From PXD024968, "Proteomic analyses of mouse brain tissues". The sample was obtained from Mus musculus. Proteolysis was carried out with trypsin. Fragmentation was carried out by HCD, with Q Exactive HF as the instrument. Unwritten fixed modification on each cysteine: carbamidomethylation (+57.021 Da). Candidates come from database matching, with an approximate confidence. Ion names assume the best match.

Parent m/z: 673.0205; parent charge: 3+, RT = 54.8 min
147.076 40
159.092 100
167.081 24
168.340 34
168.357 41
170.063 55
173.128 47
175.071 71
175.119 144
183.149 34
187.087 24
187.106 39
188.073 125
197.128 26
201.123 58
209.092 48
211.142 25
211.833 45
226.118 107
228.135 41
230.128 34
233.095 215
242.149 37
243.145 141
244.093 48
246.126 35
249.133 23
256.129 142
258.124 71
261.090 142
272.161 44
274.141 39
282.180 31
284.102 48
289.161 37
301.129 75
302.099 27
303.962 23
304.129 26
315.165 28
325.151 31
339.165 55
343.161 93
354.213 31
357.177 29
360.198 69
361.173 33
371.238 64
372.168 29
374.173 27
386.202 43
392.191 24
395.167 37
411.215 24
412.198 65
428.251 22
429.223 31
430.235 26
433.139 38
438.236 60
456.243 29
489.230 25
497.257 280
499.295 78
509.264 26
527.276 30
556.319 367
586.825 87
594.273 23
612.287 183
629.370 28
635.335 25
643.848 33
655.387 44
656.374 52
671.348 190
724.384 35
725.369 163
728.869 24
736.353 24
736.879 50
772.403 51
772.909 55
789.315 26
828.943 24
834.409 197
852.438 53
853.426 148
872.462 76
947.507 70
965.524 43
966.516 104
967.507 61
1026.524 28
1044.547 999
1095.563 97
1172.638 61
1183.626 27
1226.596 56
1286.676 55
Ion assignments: 1044.547 y10, 556.319 y6, 834.409 y8, 671.348 y7, 175.119 y1, 256.129 b3-H2O, 243.145 NK internal, 226.118 GAP internal, 159.092 W immonium, 343.161 b4-H2O, 586.825 y11++, 499.295 y5, 872.462 y16++, 301.129 WN internal, 258.124 AW internal, 175.071 b2, 947.507 y9, 371.238 y3, 1172.638 y11, 201.123 SL internal, 772.909 y14++ iso1, 1286.676 y12, 772.403 y14++, 736.879 y13++, 173.128 SL-CO internal, 272.161 SLA internal, 965.524 y18++, 147.076 a2, 274.141 b3, 187.106 SV internal, 183.149 PI-CO internal, 230.128 AW-CO internal, 361.173 b4, 643.848 y12++, 354.213 y3-NH3, 429.223 WNK internal, 527.276 b6-H2O, 372.168 AWN internal, 456.243 b5-H2O, 1026.524 y10-H2O, 1183.626 b11, 197.128 PV internal, 635.335 y12-NH3++, 211.142 PI internal, 828.943 y15++
Candidate: SSVSLAWNKPIYDGGAPVR (very high, 99%)
Molecular formula: C91H141N25O27 | Matched intensity: 56% | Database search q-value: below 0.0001 | From protein: Titin (Ttn, A2ASS6) | Position in protein: 26806-26824 | Taxon: Mus musculus
Probably co-isolated: MEGDLNEMEIQLNHANR (3+, m/z 671.97): 261.090 b2, 289.161 y2, 360.198 y3, 433.139 b4, 497.257 y4, 724.384 y6, 852.438 y7